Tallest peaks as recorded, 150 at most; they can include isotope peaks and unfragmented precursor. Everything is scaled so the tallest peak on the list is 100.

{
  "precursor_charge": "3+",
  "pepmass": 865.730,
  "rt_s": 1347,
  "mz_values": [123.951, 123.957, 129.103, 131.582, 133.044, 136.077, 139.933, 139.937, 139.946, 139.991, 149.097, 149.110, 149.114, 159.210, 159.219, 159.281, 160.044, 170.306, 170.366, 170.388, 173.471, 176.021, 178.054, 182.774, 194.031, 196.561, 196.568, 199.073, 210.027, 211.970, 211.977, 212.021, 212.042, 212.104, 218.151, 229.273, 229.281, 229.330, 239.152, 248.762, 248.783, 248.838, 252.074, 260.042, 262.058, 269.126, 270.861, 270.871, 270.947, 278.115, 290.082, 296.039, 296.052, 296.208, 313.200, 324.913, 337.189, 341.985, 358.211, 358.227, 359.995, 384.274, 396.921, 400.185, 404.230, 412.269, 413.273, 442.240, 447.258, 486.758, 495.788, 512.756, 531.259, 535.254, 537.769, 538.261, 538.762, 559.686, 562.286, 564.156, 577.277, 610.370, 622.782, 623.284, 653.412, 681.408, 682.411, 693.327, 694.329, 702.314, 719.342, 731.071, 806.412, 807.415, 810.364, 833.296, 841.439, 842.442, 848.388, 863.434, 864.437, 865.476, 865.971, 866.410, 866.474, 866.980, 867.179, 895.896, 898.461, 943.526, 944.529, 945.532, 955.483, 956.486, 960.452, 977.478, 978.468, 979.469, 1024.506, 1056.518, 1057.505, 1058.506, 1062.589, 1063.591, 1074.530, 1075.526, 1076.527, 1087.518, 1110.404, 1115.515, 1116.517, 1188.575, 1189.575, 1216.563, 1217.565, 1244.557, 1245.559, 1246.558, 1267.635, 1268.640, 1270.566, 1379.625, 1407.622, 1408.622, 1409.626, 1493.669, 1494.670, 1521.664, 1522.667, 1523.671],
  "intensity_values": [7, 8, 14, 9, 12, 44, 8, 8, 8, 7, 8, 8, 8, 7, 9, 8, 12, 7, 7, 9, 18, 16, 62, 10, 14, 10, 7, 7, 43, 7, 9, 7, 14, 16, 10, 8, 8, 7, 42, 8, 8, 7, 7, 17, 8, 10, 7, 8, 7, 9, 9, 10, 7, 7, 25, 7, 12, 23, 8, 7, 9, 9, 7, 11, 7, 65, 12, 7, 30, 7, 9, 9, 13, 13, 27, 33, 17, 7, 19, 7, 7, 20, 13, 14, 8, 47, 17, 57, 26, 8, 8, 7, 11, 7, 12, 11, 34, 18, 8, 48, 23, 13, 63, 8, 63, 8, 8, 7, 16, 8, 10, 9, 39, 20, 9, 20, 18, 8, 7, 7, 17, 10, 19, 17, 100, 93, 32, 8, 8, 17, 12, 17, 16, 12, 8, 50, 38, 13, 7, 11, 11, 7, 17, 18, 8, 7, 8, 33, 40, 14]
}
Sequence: (cam)-VRVPTAC(cam)GGC(cam)EYNPNGIMDTQAK (0.55)
Fragment ions:
mz,ion
218.151,y2+
447.258,y4+
562.286,y5+
693.327,y6+
806.412,y7+
863.434,y8+
977.478,y9+
1074.530,y10+
537.769,y10++
1188.575,y11+
313.200,b2+
412.269,b3+
610.370,b5+
681.408,b6+
841.439,b7+
898.461,b8+
955.483,b9+
1115.515,b10+
1244.557,b11+
622.782,b11++
1407.622,b12+
1521.664,b13+
960.452,y9-NH3+
1056.518,y10-H2O+
1057.505,y10-NH3+
129.103,a1+
384.274,a3+
653.412,a6+
1087.518,a10+
1216.563,a11+
1379.625,a12+
1493.669,a13+
212.104,internal NP
269.126,internal PNG
278.115,internal YN
290.082,internal C(cam)E
133.044,imm(C(cam))
136.077,imm(Y)
413.273,b3+ isotope
623.284,b11++ isotope
682.411,b6+ isotope
694.329,y6+ isotope
807.415,y7+ isotope
842.442,b7+ isotope
864.437,y8+ isotope
956.486,b9+ isotope
1058.506,y10-NH3+ isotope
1075.526,y10+ isotope
1076.527,y10+ 2nd isotope
1116.517,b10+ isotope
1189.575,y11+ isotope
1217.565,a11+ isotope
1245.559,b11+ isotope
1246.558,b11+ 2nd isotope
1408.622,b12+ isotope
1409.626,b12+ 2nd isotope
1494.670,a13+ isotope
1522.667,b13+ isotope
1523.671,b13+ 2nd isotope

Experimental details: Biological source: Candidatus Kuenenia stuttgartensis. The sample: run type: fraction series; strain: CSTR1; material: cell extract; extract: size exclusion fraction F17 (0.5 mL); fraction: F17. Protease used: trypsin. Mass spectrometer Orbitrap Fusion, fragmentation HCD.